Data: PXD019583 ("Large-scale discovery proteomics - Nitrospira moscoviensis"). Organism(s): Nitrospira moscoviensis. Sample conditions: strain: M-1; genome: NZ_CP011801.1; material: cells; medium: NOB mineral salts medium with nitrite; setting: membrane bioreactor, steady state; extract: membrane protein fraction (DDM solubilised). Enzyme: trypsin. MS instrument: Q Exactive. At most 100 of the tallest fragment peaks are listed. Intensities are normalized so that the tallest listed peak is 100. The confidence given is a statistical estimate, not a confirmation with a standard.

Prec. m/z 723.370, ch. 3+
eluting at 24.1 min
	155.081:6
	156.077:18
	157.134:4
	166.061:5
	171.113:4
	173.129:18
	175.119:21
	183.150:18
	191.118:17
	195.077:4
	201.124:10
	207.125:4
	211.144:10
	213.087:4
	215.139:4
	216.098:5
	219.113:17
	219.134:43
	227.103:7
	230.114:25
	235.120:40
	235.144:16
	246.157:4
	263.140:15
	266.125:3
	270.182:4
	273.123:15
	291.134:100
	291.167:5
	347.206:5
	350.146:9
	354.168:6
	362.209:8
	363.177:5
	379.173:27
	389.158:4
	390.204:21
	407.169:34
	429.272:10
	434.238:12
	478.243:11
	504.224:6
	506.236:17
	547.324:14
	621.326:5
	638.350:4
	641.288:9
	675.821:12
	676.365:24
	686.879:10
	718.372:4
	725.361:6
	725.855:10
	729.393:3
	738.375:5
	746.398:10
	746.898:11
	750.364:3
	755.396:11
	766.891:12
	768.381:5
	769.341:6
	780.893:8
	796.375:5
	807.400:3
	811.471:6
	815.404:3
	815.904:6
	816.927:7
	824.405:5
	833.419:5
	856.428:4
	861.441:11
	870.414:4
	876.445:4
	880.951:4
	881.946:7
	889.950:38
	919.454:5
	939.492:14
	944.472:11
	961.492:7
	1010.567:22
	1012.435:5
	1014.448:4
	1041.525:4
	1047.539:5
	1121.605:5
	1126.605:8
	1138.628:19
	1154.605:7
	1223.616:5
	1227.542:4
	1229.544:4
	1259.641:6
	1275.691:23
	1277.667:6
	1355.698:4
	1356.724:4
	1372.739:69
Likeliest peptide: [+27.9949]-VYVGPDHPHQAQRPEPISL, strong, 85%; else other, very weak, 15%
Molecular formula: C97H146N28O29 | Monoisotopic mass: 2167.0811 Da | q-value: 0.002 | Protein: Large ribosomal subunit protein uL13 (rplM, A0A0K2GC42) | Location: 124-142 | Taxon: Nitrospira moscoviensis | Observed mass: 2167.088 Da | Stretches of unproven order: V1-Y2, P5-D6, A11-Q12, R13-E15, P16-I17, S18-L19
Labelled peaks:
219.134 → y2
429.272 → y4
811.471 → y7
1010.567 → y9
1138.628 → y10
1275.691 → y11
638.350 → y11(2+)
1372.739 → y12
686.879 → y12(2+)
755.396 → y13(2+)
861.441 → y15(2+)
889.950 → y16(2+)
939.492 → y17(2+)
291.134 → b2
390.204 → b3
796.375 → b7
870.414 → b15(2+)
201.124 → y2-18
1121.605 → y10-17
1355.698 → y12-17
746.398 → y13-18(2+)
746.898 → y13-17(2+)
880.951 → y16-18(2+)
273.123 → b2-18
641.288 → b6-18
263.140 → a2
362.209 → a3
155.081 → internal-GP
183.150 → internal-PI-28
207.125 → internal-HP-28
211.144 → internal-PI
213.087 → internal-PD
227.103 → internal-PE
235.120 → internal-HP
266.125 → internal-HQ
350.146 → internal-PDH
363.177 → internal-PHQ
407.169 → internal-GPDH